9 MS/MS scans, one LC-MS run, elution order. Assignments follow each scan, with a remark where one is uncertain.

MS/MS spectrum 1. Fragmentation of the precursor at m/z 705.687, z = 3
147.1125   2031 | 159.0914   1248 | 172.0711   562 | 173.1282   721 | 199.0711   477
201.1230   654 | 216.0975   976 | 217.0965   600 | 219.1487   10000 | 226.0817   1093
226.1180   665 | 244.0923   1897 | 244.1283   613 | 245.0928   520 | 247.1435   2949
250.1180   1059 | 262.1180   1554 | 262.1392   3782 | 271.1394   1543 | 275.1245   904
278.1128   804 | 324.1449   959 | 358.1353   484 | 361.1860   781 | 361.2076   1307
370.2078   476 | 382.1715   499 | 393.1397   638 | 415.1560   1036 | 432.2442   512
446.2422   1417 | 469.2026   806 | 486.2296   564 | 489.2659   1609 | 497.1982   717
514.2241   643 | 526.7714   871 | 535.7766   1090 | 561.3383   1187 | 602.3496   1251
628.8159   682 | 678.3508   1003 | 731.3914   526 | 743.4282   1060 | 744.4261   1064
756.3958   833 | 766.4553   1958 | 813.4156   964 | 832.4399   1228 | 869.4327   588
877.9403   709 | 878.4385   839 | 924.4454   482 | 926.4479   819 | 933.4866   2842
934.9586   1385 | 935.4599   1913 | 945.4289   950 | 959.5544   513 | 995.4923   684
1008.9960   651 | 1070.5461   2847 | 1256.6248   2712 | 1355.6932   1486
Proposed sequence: VFNENGVVWHTSE[+14.0157]LGAVDK
Posterior probability: 0.70
Interpreted peaks:
m/z 147.1125: y1
m/z 159.0914: imm W
m/z 172.0711: internal-NG
m/z 216.0975: internal-NE-CO
m/z 219.1487: a2
m/z 226.0817: internal-NE-H2O
m/z 244.0923: internal-NE
m/z 244.1283: y2-H2O
m/z 245.0928: internal-NE M+1
m/z 247.1435: b2
m/z 262.1180: internal-FN
m/z 262.1392: y2
m/z 271.1394: internal-NGV
m/z 324.1449: internal-WH
m/z 358.1353: internal-NEN
m/z 361.1860: b3
m/z 361.2076: y3
m/z 370.2078: internal-NGVV
m/z 415.1560: internal-NENG
m/z 432.2442: y4
m/z 469.2026: internal-HTSE[+14.0157]
m/z 489.2659: y5
m/z 526.7714: y10-H2O++
m/z 535.7766: y10++
m/z 602.3496: y6
m/z 628.8159: y11++
m/z 678.3508: y12++
m/z 756.3958: y14++
m/z 813.4156: y15++
m/z 832.4399: y8
m/z 926.4479: y17-NH3++
m/z 933.4866: y9
m/z 934.9586: y17++
m/z 935.4599: y17++ M+1
m/z 1070.5461: y10
m/z 1256.6248: y11
m/z 1355.6932: y12

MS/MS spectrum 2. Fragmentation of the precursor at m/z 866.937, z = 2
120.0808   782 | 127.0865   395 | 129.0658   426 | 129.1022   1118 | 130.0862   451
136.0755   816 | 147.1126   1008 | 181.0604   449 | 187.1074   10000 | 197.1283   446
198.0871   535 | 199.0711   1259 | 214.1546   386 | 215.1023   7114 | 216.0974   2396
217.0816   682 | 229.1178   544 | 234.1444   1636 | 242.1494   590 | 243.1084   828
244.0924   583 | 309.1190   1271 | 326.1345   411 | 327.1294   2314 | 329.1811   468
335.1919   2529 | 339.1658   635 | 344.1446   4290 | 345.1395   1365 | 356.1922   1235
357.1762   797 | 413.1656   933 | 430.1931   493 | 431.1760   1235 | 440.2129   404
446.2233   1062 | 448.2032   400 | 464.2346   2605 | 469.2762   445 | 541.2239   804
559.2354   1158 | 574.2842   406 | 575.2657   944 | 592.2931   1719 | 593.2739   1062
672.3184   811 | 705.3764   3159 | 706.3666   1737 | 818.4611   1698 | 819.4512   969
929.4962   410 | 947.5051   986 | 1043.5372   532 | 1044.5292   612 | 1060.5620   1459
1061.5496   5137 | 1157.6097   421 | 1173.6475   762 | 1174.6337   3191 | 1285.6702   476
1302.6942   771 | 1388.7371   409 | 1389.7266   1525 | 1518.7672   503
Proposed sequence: DVESQINQ[+0.9840]ILQETSK
Posterior probability: 0.95
Molecular formula: C72H121N19O30; Bonds covered: 13 of 14; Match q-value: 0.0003
Interpreted peaks:
m/z 129.1022: y1-H2O
m/z 130.0862: y1-NH3
m/z 147.1126: y1
m/z 187.1074: a2
m/z 198.0871: internal-SQ-H2O
m/z 199.0711: internal-ES-H2O
m/z 214.1546: internal-QI-CO
m/z 215.1023: b2
m/z 216.0974: internal-SQ
m/z 217.0816: internal-ES
m/z 229.1178: internal-VE
m/z 234.1444: y2
m/z 242.1494: internal-QI
m/z 244.0924: internal-NQ[+0.9840]
m/z 326.1345: b3-H2O
m/z 327.1294: internal-ESQ-H2O
m/z 329.1811: internal-SQI
m/z 335.1919: y3
m/z 344.1446: b3
m/z 345.1395: internal-ESQ
m/z 356.1922: internal-QIN
m/z 357.1762: internal-INQ[+0.9840]
m/z 413.1656: b4-H2O
m/z 431.1760: b4
m/z 446.2233: y4-H2O
m/z 464.2346: y4
m/z 541.2239: b5-H2O
m/z 559.2354: b5
m/z 574.2842: y5-H2O
m/z 575.2657: y5-NH3
m/z 592.2931: y5
m/z 672.3184: b6
m/z 705.3764: y6
m/z 818.4611: y7
m/z 929.4962: y8-H2O
m/z 947.5051: y8
m/z 1043.5372: y9-H2O
m/z 1044.5292: y9-NH3
m/z 1061.5496: y9
m/z 1157.6097: y10-NH3
m/z 1174.6337: y10
m/z 1285.6702: y11-NH3
m/z 1302.6942: y11
m/z 1389.7266: y12
m/z 1518.7672: y13

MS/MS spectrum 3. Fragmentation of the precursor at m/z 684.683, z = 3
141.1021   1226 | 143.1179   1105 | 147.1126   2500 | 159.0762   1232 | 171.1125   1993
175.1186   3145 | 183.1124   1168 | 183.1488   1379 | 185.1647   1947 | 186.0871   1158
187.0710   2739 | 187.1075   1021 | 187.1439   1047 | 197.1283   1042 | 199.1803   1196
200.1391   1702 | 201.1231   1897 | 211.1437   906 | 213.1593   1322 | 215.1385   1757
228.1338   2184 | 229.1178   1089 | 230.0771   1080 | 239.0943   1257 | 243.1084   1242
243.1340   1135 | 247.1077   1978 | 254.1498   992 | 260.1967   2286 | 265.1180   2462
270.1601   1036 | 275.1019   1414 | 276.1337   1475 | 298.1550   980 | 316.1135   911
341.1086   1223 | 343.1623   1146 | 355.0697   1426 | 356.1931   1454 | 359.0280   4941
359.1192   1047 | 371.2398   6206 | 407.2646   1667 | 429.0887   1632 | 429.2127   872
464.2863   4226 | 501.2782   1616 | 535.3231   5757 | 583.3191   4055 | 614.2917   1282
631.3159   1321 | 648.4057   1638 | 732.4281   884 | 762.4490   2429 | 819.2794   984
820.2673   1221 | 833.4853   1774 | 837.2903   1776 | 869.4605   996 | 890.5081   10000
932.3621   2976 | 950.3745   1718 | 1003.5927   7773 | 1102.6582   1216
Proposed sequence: EYGQ[+0.9840]EDNLVLGANIAGFLK
Posterior probability: 0.65
Lower-ranked matches: EYGQEDN[+0.9840]LVLGANIAGFLK [0.30]
The fragments leave the site open.
Interpreted peaks, assuming the first:
m/z 143.1179: internal-LG-CO
m/z 147.1126: y1
m/z 159.0762: internal-GQ[+0.9840]-CO
m/z 171.1125: internal-LG
m/z 185.1647: internal-LV-CO
m/z 186.0871: internal-AN
m/z 187.0710: internal-GQ[+0.9840]
m/z 200.1391: internal-NL-CO
m/z 213.1593: internal-LV
m/z 228.1338: internal-NL
m/z 230.0771: internal-DN
m/z 243.1084: internal-GAN
m/z 260.1967: y2
m/z 265.1180: a2
m/z 275.1019: b2-H2O
m/z 276.1337: internal-AGF
m/z 316.1135: internal-GQ[+0.9840]E
m/z 341.1086: internal-EDN-H2O
m/z 343.1623: internal-DNL
m/z 356.1931: internal-LGAN
m/z 359.1192: internal-EDN
m/z 407.2646: y3
m/z 464.2863: y4
m/z 535.3231: y5
m/z 648.4057: y6
m/z 762.4490: y7
m/z 819.2794: b7-H2O
m/z 820.2673: b7-NH3
m/z 833.4853: y8
m/z 837.2903: b7
m/z 890.5081: y9
m/z 932.3621: b8-H2O
m/z 950.3745: b8
m/z 1003.5927: y10
m/z 1102.6582: y11

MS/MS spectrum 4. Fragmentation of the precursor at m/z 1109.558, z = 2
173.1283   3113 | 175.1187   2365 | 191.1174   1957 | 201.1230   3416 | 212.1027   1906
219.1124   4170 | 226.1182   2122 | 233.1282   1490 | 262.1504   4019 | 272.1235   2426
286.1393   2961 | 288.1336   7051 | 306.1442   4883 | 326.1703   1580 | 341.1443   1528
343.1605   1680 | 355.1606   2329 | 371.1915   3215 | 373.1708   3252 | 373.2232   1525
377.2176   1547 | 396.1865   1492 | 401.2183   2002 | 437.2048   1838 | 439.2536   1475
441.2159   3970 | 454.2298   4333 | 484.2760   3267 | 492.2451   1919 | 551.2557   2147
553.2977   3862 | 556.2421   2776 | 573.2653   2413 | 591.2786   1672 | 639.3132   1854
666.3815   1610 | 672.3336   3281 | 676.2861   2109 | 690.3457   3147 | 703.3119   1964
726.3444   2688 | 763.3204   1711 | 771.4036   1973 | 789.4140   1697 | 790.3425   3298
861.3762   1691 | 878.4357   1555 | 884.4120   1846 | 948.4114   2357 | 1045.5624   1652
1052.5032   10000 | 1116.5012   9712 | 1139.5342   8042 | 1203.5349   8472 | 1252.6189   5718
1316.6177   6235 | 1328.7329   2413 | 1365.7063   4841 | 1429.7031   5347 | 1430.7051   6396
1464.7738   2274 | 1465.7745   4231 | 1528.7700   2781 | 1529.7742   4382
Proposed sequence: none found

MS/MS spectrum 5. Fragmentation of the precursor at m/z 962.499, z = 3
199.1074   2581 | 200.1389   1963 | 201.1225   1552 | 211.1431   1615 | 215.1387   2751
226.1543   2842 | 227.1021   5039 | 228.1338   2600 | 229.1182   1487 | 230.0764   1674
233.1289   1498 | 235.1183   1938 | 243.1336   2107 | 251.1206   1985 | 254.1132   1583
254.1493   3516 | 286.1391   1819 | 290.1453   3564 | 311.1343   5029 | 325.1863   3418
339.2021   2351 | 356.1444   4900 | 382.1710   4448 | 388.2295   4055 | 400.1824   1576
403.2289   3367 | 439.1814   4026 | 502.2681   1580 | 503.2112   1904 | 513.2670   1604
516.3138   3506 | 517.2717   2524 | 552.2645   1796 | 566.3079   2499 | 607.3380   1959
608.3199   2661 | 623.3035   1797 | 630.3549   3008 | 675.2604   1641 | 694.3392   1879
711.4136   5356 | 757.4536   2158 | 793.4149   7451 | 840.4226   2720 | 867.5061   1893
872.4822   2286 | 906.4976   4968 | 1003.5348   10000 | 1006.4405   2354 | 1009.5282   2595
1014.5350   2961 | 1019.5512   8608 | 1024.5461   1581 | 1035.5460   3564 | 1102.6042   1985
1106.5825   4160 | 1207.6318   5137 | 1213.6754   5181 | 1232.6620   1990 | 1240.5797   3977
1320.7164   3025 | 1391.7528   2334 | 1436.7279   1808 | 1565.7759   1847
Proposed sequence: M[+15.9949]LPHLPWDSFPGVALTAELYLEGGVR as its M+1 isotope
Posterior probability: 0.80
Lower-ranked matches: MLPH[+15.9949]LPWDSFPGVALTAELYLEGGVR as its M+1 isotope [0.05]
The fragments leave the site open.
Interpreted peaks, assuming the first:
m/z 228.1338: internal-GVA
m/z 233.1289: a2
m/z 254.1493: internal-PGV
m/z 325.1863: internal-PGVA
m/z 388.2295: y4
m/z 517.2717: y5
m/z 608.3199: b5
m/z 630.3549: y6
m/z 793.4149: y7
m/z 906.4976: y8
m/z 1035.5460: y9
m/z 1106.5825: y10
m/z 1207.6318: y11
m/z 1240.5797: b10
m/z 1320.7164: y12
m/z 1391.7528: y13

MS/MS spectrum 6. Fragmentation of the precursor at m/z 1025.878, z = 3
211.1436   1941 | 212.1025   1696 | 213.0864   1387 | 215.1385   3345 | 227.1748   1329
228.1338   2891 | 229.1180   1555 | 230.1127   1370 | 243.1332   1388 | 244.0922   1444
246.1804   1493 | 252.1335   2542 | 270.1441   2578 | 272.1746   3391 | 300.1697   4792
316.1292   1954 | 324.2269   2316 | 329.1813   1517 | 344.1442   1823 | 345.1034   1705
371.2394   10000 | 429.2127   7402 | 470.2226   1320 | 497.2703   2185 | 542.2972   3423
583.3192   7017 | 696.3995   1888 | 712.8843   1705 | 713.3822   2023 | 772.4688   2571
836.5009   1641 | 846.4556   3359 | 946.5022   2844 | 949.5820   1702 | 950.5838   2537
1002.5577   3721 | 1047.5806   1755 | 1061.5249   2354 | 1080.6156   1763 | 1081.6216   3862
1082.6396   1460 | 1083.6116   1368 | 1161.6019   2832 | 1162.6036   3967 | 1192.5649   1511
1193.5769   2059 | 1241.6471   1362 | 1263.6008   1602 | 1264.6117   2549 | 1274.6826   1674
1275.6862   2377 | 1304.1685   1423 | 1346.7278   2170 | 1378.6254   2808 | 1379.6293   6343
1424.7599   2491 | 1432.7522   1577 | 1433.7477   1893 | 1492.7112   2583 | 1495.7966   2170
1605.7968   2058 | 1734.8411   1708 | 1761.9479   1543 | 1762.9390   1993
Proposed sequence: ALLADRPVLMLDDAFSALDTVTEEQLVK as its M+2 isotope
Posterior probability: 0.90
Molecular formula: C136H225N33O45S; Bonds covered: 8 of 27; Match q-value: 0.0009
Interpreted peaks:
m/z 246.1804: y2
m/z 300.1697: y5-NH3++
m/z 836.5009: b8
m/z 846.4556: y7
m/z 949.5820: b9
m/z 950.5838: b9 M+1
m/z 1080.6156: b10
m/z 1081.6216: b10 M+1
m/z 1161.6019: y10
m/z 1162.6036: y10 M+1
m/z 1274.6826: y11
m/z 1275.6862: y11 M+1
m/z 1432.7522: y13
m/z 1433.7477: y13 M+1

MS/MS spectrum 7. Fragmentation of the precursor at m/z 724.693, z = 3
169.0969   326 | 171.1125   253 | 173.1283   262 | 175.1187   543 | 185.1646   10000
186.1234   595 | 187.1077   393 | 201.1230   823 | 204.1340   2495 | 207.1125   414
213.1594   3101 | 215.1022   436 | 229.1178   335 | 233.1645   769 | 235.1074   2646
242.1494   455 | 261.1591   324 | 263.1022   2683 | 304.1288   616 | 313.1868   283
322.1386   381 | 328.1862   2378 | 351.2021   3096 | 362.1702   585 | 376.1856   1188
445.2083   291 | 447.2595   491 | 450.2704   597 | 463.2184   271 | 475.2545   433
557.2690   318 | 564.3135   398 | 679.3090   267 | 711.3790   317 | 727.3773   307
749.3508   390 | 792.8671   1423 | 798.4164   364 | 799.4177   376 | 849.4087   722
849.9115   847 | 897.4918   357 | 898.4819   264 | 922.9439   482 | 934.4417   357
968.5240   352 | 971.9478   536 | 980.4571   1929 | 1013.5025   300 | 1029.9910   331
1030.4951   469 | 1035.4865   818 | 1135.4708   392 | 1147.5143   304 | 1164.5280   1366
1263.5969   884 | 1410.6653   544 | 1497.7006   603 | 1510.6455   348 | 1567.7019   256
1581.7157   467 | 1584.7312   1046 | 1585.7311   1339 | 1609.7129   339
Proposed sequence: LVDFISSFVETNSFNVFGK with a sodium ion in place of a proton (+21.982 Da); the site is not settled
Posterior probability: 0.90
Interpreted peaks:
m/z 173.1283: internal-IS-CO
m/z 185.1646: a2
m/z 186.1234: y2-H2O
m/z 187.1077: y2-NH3
m/z 201.1230: internal-IS
m/z 204.1340: y2
m/z 207.1125: internal-SF-CO
m/z 213.1594: b2
m/z 215.1022: internal-VD
m/z 233.1645: internal-FI-CO
m/z 235.1074: internal-SF
m/z 261.1591: internal-FI
m/z 263.1022: internal-DF
m/z 304.1288: internal-SSF-H2O
m/z 322.1386: internal-SSF
m/z 328.1862: b3
m/z 351.2021: y3
m/z 362.1702: internal-VDF
m/z 376.1856: internal-DFI
m/z 447.2595: a4
m/z 450.2704: y4
m/z 463.2184: internal-DFIS
m/z 475.2545: b4
m/z 564.3135: y5
m/z 711.3790: y6
m/z 749.3508: y13++
m/z 792.8671: y14++
m/z 798.4164: y7
m/z 799.4177: y7 M+1
m/z 849.4087: y15++
m/z 849.9115: y15++ M+1
m/z 922.9439: y16++
m/z 971.9478: y17-NH3++
m/z 980.4571: y17++
m/z 1013.5025: y9
m/z 1029.9910: y18++
m/z 1030.4951: y18++ M+1
m/z 1164.5280: y10
m/z 1263.5969: y11
m/z 1410.6653: y12
m/z 1497.7006: y13
m/z 1567.7019: y14-NH3
m/z 1584.7312: y14
m/z 1585.7311: y14 M+1

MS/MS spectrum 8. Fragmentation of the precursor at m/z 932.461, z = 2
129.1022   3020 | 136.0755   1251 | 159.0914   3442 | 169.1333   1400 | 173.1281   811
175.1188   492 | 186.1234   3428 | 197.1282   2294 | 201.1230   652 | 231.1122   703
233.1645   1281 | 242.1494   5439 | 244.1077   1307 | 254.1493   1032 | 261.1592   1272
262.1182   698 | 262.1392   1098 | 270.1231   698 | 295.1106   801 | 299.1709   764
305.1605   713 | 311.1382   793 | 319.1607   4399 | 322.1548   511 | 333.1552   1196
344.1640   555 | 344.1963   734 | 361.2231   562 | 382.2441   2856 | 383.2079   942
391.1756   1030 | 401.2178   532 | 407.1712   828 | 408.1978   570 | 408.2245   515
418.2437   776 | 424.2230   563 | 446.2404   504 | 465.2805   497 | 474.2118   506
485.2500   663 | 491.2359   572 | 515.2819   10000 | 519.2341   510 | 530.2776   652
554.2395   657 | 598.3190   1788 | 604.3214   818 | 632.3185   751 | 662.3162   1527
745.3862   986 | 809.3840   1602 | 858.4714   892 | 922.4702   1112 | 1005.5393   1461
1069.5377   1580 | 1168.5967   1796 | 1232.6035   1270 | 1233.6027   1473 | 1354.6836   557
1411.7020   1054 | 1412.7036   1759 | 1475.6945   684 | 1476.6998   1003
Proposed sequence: GALFGWYFLFM[+15.9949]PVGKD
Posterior probability: 0.99
Molecular formula: C93H126N18O21S; Bonds covered: 11 of 15; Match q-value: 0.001
Interpreted peaks:
m/z 136.0755: imm Y
m/z 159.0914: imm W
m/z 169.1333: internal-PV-CO
m/z 186.1234: internal-GK
m/z 197.1282: internal-PV
m/z 233.1645: internal-LF-CO
m/z 242.1494: b3
m/z 244.1077: internal-GW
m/z 254.1493: internal-PVG
m/z 261.1592: internal-LF
m/z 262.1392: y2
m/z 295.1106: internal-FM[+15.9949]
m/z 311.1382: internal-YF
m/z 319.1607: y3
m/z 344.1640: internal-M[+15.9949]PV
m/z 382.2441: internal-PVGK
m/z 391.1756: internal-FGW
m/z 407.1712: internal-GWY
m/z 408.1978: internal-LFM[+15.9949]
m/z 408.2245: internal-FLF
m/z 418.2437: a5
m/z 424.2230: internal-YFL
m/z 446.2404: b5
m/z 515.2819: y5
m/z 554.2395: internal-FGWY
m/z 598.3190: y6-CH4SO
m/z 604.3214: a6
m/z 632.3185: b6
m/z 662.3162: y6
m/z 745.3862: y7-CH4SO
m/z 809.3840: y7
m/z 858.4714: y8-CH4SO
m/z 922.4702: y8
m/z 1005.5393: y9-CH4SO
m/z 1069.5377: y9
m/z 1168.5967: y10-CH4SO
m/z 1232.6035: y10
m/z 1233.6027: y10 M+1
m/z 1354.6836: y11-CH4SO
m/z 1411.7020: y12-CH4SO
m/z 1412.7036: y12-CH4SO M+1
m/z 1475.6945: y12
m/z 1476.6998: y12 M+1

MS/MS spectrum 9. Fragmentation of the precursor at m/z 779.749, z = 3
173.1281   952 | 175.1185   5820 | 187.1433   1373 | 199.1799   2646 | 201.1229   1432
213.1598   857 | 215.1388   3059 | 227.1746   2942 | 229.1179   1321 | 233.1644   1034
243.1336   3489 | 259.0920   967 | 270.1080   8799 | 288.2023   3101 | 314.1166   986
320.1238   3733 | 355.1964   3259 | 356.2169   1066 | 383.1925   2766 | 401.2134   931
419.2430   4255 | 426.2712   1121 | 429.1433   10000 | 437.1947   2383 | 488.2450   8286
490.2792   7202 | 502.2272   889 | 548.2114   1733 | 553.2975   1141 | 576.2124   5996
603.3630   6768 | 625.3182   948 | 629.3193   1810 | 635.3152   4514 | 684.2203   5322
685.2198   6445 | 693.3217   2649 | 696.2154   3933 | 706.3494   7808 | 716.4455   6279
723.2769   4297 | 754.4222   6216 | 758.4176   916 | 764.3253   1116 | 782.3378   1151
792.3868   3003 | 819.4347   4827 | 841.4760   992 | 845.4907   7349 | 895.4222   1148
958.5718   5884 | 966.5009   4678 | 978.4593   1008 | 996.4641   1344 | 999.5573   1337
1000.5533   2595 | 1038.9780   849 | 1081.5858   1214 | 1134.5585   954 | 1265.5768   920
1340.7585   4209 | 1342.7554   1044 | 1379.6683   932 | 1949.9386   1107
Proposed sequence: ISFAESM[+15.9949]ITPGDIIELLAMIR as its M+1 isotope
Posterior probability: 0.99
Molecular formula: C104H174N24O32S2; Bonds covered: 13 of 20; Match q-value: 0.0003
Interpreted peaks:
m/z 173.1281: a2
m/z 175.1185: y1
m/z 201.1229: b2
m/z 270.1080: internal-PGD
m/z 288.2023: y2
m/z 356.2169: internal-IIE
m/z 383.1925: internal-PGDI
m/z 401.2134: b4-H2O
m/z 419.2430: y3
m/z 490.2792: y4
m/z 603.3630: y5
m/z 625.3182: internal-PGDIIE
m/z 716.4455: y6
m/z 764.3253: b7-H2O
m/z 782.3378: b7
m/z 845.4907: y7
m/z 895.4222: b8
m/z 958.5718: y8
m/z 978.4593: b9-H2O
m/z 996.4641: b9
m/z 1265.5768: b12
m/z 1340.7585: y12

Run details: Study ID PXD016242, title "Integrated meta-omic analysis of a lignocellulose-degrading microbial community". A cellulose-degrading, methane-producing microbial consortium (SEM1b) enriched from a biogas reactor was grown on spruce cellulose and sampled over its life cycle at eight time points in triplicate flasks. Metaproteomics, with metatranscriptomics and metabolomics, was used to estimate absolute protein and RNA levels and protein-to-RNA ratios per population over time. Experimental condition: organism: SEM1b microbial consortium (Ruminiclostridium thermocellum, Coprothermobacter proteolyticus, Methanothermobacter thermautotrophicus and others); material: cells from culture; medium: spruce cellulose medium; time: 18 h. The protease used was trypsin. Spectra from Q Exactive, fragmentation method HCD.